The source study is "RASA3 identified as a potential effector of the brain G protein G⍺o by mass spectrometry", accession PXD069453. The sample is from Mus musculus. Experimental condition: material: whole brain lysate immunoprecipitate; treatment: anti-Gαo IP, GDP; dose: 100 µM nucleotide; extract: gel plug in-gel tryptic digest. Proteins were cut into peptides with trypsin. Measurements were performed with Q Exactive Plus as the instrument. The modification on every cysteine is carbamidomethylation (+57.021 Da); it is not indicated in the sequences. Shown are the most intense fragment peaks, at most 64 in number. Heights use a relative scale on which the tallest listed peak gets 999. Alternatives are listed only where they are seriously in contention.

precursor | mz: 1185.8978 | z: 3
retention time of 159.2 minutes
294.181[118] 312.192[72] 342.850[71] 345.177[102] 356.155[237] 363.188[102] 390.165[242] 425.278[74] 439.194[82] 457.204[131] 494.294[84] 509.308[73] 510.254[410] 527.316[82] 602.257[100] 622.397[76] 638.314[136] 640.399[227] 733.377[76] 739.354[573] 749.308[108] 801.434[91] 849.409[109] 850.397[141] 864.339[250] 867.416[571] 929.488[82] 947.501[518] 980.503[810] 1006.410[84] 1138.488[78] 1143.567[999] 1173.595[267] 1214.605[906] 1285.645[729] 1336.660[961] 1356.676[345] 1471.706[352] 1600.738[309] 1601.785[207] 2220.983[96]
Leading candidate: KSPLTICFPEYPGSNTYEDAAAYIQTQFESK
Posterior probability: 0.99
Error: +4.6 ppm
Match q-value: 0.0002
Source protein: Guanine nucleotide-binding protein G(o) subunit alpha (Gnao1, P18872)
Residues: 281-311
Order not fixed by the main ion series: K1-T5, C7-F8, P9-E10, P12-Y17, E29-K31
What each peak is: [(312.192, "b6-NH3^2"), (345.177, "y3-H2O"), (356.155, "PGSN internal"), (363.188, "y3"), (390.165, "PEY internal"), (425.278, "PLTI internal"), (457.204, "PGSNT internal"), (509.308, "b5-H2O"), (510.254, "y4"), (527.316, "b5"), (622.397, "b6-H2O"), (638.314, "y5"), (640.399, "b6"), (739.354, "y6"), (849.409, "y7-H2O"), (850.397, "y7-NH3"), (867.416, "y7"), (929.488, "b8-H2O"), (947.501, "b8"), (980.503, "y8"), (1143.567, "y9"), (1173.595, "b10"), (1214.605, "y10"), (1285.645, "y11"), (1336.660, "b11"), (1356.676, "y12"), (1471.706, "y13"), (1600.738, "y14")]